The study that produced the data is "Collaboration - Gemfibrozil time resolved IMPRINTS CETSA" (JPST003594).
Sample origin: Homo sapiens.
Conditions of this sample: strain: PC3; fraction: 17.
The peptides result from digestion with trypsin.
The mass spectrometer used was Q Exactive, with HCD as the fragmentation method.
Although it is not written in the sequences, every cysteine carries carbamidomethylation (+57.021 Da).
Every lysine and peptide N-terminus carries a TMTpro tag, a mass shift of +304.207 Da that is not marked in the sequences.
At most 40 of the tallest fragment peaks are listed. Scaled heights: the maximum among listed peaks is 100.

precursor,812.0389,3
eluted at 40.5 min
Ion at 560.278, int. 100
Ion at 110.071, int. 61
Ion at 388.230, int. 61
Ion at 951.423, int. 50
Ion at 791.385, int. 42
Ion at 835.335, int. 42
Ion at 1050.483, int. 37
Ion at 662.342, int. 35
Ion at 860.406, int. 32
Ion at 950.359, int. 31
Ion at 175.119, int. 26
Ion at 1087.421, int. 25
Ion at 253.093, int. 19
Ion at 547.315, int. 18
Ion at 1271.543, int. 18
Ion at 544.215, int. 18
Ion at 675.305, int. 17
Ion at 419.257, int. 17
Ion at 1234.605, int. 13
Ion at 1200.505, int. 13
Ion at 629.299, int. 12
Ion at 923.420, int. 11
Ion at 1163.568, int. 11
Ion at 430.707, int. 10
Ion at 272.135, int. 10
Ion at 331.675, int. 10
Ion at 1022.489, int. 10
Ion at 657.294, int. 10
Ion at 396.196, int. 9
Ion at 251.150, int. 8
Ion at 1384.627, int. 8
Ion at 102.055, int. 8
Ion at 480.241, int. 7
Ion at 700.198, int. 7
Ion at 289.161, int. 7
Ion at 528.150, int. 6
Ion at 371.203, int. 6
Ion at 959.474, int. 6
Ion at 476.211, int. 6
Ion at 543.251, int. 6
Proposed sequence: NQDECVIALHDCN(+0.98)GDVNR
Reliability: 99%
Elemental formula: C91[13C]7H157N29[15N]2O37S2; Intensity explained: 88%; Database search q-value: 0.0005; Taxon: Homo sapiens; Measured neutral mass: 2433.095 Da
Fragment ions:
Ion at 560.278, int. 100 y5
Ion at 110.071, int. 61 Imm-H
Ion at 388.230, int. 61 y3
Ion at 951.423, int. 50 b5
Ion at 791.385, int. 42 b4
Ion at 835.335, int. 42 y7
Ion at 1050.483, int. 37 b6
Ion at 662.342, int. 35 b3
Ion at 860.406, int. 32 n/a
Ion at 950.359, int. 31 y8
Ion at 175.119, int. 26 y1
Ion at 1087.421, int. 25 y9
Ion at 253.093, int. 19 internal HD
Ion at 547.315, int. 18 b2
Ion at 1271.543, int. 18 y11
Ion at 544.215, int. 18 y9²⁺
Ion at 675.305, int. 17 y6
Ion at 419.257, int. 17 b1
Ion at 1234.605, int. 13 b8
Ion at 1200.505, int. 13 y10
Ion at 629.299, int. 12 n/a
Ion at 923.420, int. 11 a5
Ion at 1163.568, int. 11 b7
Ion at 430.707, int. 10 n/a
Ion at 272.135, int. 10 y2-NH3
Ion at 331.675, int. 10 n/a
Ion at 1022.489, int. 10 a6
Ion at 657.294, int. 10 y6-H2O
Ion at 396.196, int. 9 n/a
Ion at 251.150, int. 8 internal LH
Ion at 1384.627, int. 8 y12
Ion at 102.055, int. 8 Imm-E
Ion at 480.241, int. 7 n/a
Ion at 700.198, int. 7 n/a
Ion at 289.161, int. 7 y2
Ion at 528.150, int. 6 internal HDCN(+0.98)
Ion at 371.203, int. 6 y3-NH3
Ion at 959.474, int. 6 n/a
Ion at 476.211, int. 6 n/a
Ion at 543.251, int. 6 y5-NH3